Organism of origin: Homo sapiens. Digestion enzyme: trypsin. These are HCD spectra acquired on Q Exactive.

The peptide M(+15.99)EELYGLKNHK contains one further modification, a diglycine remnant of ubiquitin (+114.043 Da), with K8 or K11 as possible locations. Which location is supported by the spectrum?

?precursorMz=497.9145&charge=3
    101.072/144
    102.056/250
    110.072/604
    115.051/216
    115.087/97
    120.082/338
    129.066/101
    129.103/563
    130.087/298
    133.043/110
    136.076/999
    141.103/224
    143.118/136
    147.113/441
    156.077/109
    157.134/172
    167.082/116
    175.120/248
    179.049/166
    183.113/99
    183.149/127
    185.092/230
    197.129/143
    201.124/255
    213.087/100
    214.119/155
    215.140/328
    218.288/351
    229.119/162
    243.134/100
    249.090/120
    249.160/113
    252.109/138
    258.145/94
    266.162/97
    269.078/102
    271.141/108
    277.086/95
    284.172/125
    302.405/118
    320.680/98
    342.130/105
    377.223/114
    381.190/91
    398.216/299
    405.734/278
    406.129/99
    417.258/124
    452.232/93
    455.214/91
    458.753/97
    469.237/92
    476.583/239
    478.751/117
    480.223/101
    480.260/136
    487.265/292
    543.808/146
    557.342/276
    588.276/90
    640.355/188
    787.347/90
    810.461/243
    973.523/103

Looking at y1+ at 147.113 and y2+ at 284.172, the match is with K8, not with K11. The location is K8: M(+15.99)EELYGLK(+114.04)NHK.

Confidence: 99%
Peak labels:
102.056 → imm(E)
110.072 → imm(H)
129.103 → y1-H2O+
130.087 → y1-NH3+
136.076 → imm(Y)
147.113 → y1+
213.087 → b2-CH4SO+
249.090 → a2+
266.162 → y2-H2O+
277.086 → b2+
284.172 → y2+
320.680 → y4++
342.130 → b3-CH4SO+
377.223 → y5++
381.190 → y3-NH3+
398.216 → y3+
405.734 → y6++
406.129 → b3+
455.214 → b4-CH4SO+
476.583 → parent-CH4SO+++
478.751 → y7-NH3++
487.265 → y7++
543.808 → y8++
640.355 → y4+
810.461 → y6+
973.523 → y7+